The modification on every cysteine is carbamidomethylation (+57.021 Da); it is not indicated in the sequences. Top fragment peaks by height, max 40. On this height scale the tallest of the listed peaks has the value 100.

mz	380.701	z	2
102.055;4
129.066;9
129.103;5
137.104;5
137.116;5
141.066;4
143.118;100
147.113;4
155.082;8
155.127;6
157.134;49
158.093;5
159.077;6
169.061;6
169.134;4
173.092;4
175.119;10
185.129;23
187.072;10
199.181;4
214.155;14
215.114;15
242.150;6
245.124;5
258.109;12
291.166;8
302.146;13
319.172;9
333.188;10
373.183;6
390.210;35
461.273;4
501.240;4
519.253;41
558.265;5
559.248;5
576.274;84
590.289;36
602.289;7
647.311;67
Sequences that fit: unknown
Neutral mass: 759.387 Da

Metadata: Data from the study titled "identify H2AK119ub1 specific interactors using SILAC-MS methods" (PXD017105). Species of origin: Homo sapiens. Conditions of this sample: strain: HEK293T; material: nuclear extract pull-down; extract: mononucleosome pull-down, in-gel digest; bait: H2AK119ub1 mononucleosome and unmodified H2A mononucleosome mixed. For digestion, trypsin was used. Run on Q Exactive, fragmented with HCD.